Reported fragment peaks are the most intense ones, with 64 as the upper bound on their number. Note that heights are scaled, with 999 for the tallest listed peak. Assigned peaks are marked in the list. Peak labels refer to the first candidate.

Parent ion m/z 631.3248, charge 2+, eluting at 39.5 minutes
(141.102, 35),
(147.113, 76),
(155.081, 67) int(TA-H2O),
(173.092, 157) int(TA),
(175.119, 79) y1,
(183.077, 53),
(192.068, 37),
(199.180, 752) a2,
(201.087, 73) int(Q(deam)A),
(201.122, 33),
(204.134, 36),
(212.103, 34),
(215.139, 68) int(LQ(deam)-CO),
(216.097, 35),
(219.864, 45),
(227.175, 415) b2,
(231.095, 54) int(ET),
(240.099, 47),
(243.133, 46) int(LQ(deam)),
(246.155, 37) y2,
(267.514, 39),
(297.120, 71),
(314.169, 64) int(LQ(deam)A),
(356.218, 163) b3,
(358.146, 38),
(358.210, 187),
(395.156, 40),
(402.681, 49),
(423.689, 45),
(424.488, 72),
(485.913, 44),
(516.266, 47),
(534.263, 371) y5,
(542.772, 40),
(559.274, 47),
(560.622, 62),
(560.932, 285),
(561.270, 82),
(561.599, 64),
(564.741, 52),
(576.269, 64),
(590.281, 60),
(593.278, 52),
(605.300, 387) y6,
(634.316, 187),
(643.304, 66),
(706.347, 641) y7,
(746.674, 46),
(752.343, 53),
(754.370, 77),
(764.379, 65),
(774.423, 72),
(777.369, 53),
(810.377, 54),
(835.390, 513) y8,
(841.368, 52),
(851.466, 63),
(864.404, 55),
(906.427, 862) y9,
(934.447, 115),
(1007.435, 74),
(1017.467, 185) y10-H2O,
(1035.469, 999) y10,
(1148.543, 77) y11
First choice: LLQ(deam)AETASNSAR
Match probability: 99%
PTMs: deamidation on Q3
Formula: C51H88N16O21
Monoisotopic mass: 1260.6310 Da
Bonds covered: 9 of 11
Protein: Nuclear mitotic apparatus protein 1 (NUMA1, Q14980)
Residues: 1271-1282
Taxon: Homo sapiens
Measured neutral mass: 1260.635 Da
Order not shown by the fragments: S8-S10

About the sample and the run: The sample was obtained from Homo sapiens. Conditions of this sample: strain: NB4; material: cells; medium: RPMI-1640; method: label-free nanoLC-MS/MS, Q Exactive, Top10 HCD. Proteins were digested with trypsin. Fragmentation: HCD.